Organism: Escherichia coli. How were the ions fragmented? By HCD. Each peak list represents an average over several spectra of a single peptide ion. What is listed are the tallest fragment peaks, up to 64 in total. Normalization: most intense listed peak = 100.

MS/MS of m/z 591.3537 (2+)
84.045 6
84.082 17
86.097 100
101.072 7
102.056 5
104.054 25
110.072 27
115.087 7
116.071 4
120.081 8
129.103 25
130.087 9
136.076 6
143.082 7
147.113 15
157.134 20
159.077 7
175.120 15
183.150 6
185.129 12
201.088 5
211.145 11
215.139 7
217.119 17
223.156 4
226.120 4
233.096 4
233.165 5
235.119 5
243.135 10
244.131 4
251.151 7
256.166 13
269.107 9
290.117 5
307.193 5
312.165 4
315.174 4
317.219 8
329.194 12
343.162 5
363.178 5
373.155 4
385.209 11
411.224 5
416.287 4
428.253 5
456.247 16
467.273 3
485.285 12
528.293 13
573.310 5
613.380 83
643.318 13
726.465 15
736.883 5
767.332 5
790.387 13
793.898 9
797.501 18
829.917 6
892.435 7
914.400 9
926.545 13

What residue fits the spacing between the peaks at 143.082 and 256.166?
The difference is 113.084, which corresponds to leucine or isoleucine (L/I), residue mass 113.084.

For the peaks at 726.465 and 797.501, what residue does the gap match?
Taking the difference yields 71.036, in agreement with alanine (A), residue mass 71.037.

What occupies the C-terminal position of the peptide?
K, lysine.

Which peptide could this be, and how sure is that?
AALEALPGVGRK (99%)

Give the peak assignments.
84.045 E-H2O immonium, 84.082 K-NH3 immonium, 86.097 L/I immonium, 102.056 E immonium, 115.087 a2, 129.103 y1-H2O, 130.087 y1-NH3, 143.082 b2, 147.113 y1, 157.134 int AL-CO, 183.150 int LP-CO, 185.129 int AL, 201.088 int EA, 211.145 int LP, 215.139 int LE-CO, 243.135 int LE, 256.166 b3, 307.193 y6^2, 385.209 b4, 411.224 int EALP, 428.253 a5, 456.247 b5, 467.273 int PGVGR, 613.380 y6, 726.465 y7, 797.501 y8, 926.545 y9